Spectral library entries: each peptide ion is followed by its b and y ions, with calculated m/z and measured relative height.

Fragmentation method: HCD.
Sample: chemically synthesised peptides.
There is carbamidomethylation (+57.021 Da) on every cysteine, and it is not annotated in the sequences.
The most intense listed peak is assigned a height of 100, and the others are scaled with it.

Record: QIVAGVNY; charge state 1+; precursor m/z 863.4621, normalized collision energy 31
182.081	7	y1
242.150	100	b2
296.124	67	y2
341.218	78	b3
412.255	17	b4
469.277	49	b5
523.251	12	y5
568.345	18	b6
622.320	8	y6
682.388	5	b7

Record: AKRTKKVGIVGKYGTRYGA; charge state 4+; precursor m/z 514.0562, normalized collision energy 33
147.076	12	y2
200.139	4	b2
293.195	8	b5^2
356.240	4	b3
357.243	46	b6^2
394.190	15	y7^2
406.777	46	b7^2
422.950	12	b12^3
435.288	8	b8^2
458.238	8	y8^2
477.305	19	b13^3
486.749	8	y9^2
490.281	8	y14^3
491.830	27	b9^2
496.312	15	b14^3
536.283	19	y10^2
541.364	31	b10^2
567.289	12	y5
569.875	38	b11^2
585.383	23	b5
592.825	8	y11^2
621.336	62	y12^2
624.310	100	y6
633.922	35	b12^2
655.390	8	b18^3
670.870	35	y13^2
734.917	4	y14^2
787.373	62	y7
972.490	12	y9
1071.558	4	y10

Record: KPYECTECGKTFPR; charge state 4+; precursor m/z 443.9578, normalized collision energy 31
175.119	36	y1
195.113	4	b3^2
226.155	38	b2
272.172	54	y2
339.649	3	b5^2
353.206	10	y6^2
389.218	41	b3
390.173	18	b6^2
419.190	3	y10^3
419.240	34	y3
433.221	100	y7^2
497.742	34	y8^2
518.261	34	b4
520.288	79	y4
548.266	60	y9^2
628.282	19	y10^2
648.383	12	y5
678.292	12	b5
705.404	33	y6
779.339	5	b6
865.435	20	y7
994.477	6	y8

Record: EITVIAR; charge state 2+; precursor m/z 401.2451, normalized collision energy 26
175.119	12	y1
229.658	2	y4^2
243.134	8	b2
246.156	30	y2
280.182	4	y5^2
344.182	1	b3
359.240	100	y3
458.309	36	y4
559.356	100	y5
672.440	1	y6

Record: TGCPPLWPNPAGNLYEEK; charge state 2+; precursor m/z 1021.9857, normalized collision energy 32
147.113	5	y1
159.076	1	b2
276.155	7	y2
319.107	10	b3
405.198	5	y3
416.160	4	b4
513.213	3	b5
568.261	9	y4
616.301	3	y11^2
626.297	10	b6
681.345	5	y5
709.341	3	y12^2
795.388	5	y6
812.376	21	b7
814.409	4	y14^2
852.410	12	y7
862.936	100	y15^2
923.447	2	y8
1020.500	40	y9
1134.543	7	y10
1231.595	94	y11
1417.675	24	y12
1530.759	4	y13
1627.812	11	y14
1724.864	7	y15

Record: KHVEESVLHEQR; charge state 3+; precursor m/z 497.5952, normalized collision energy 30
175.119	19	y1
266.161	15	b2
285.143	47	y4^2
303.178	32	y2
341.685	27	y5^2
365.230	5	b3
391.219	14	y6^2
432.220	42	y3
434.735	15	y7^2
499.257	12	y8^2
530.283	10	b9^2
563.778	31	y9^2
569.279	80	y4
594.804	3	b10^2
613.312	75	y10^2
681.842	78	y11^2
682.363	100	y5
710.347	10	b6
781.432	12	y6
809.415	17	b7
868.464	12	y7
922.499	12	b8
997.506	14	y8
1126.549	24	y9

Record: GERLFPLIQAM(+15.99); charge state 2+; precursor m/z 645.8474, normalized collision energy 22
166.053	42	y1
237.090	84	y2
343.172	3	b3
365.149	61	y3
407.235	2	b7^2
456.257	6	b4
463.777	10	b8^2
478.233	17	y4
527.806	25	b9^2
563.324	38	b10^2
591.317	3	y5
603.325	85	b5
688.370	71	y6
700.378	3	b6
813.462	28	b7
835.438	5	y7
926.546	100	b8
948.522	2	y8
1054.604	77	b9
1125.641	34	b10

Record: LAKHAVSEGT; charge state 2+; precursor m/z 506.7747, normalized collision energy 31
120.066	72	y1
177.087	64	y2
185.128	28	b2
306.130	13	y3
313.223	6	b3
354.214	15	b7^2
393.162	26	y4
414.714	15	y8^2
418.735	64	b8^2
447.246	89	b9^2
450.233	26	y9^2
492.230	11	y5
521.319	43	b5
620.388	100	b6
700.326	11	y7
707.420	26	b7
828.421	40	y8
836.462	60	b8
893.484	32	b9
899.458	13	y9

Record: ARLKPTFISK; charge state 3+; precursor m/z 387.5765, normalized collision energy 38
147.113	55	y1
228.146	90	b2
234.145	100	y2
283.692	6	b5^2
341.230	22	b3
347.229	21	y3
407.750	9	b7^2
469.325	93	b4
494.297	14	y4
595.345	11	y5
667.425	7	b6

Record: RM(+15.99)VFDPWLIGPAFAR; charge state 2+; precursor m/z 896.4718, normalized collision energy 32
175.119	8	y1
618.336	3	y6
665.308	27	b5
731.420	2	y7
844.504	2	y8
1127.636	100	y10
1389.731	2	y12

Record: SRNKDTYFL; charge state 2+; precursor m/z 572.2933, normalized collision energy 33
132.102	16	y1
244.140	9	b2
279.170	100	y2
301.156	7	b5^2
351.680	12	b6^2
358.183	7	b3
393.705	6	y6^2
433.212	35	b7^2
442.234	3	y3
486.278	21	b4
506.746	29	b8^2
601.305	74	b5
702.353	38	b6
786.403	1	y6
865.416	96	b7
900.446	3	y7
1012.485	16	b8

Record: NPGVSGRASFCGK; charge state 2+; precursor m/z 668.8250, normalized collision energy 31
147.113	7	y1
204.134	12	y2
212.103	18	b2
269.124	14	b3
364.165	12	y3
368.193	7	b4
455.225	1	b5
485.232	1	y9^2
511.233	4	y4
534.766	1	y10^2
563.277	17	y11^2
567.261	1	b11^2
598.265	4	y5
611.803	100	y12^2
826.417	4	b9
882.425	8	y8
969.457	35	y9
973.485	6	b10
1068.526	11	y10
1125.547	17	y11
1133.516	5	b11
1190.537	5	b12

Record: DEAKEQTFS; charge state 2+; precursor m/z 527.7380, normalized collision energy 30
106.050	36	y1
245.077	100	b2
253.118	59	y2
316.114	20	b3
401.682	30	b7^2
444.209	14	b4
470.225	5	y8^2
573.251	13	b5
701.310	33	b6
739.362	20	y6
802.358	100	b7
810.399	51	y7
949.426	9	b8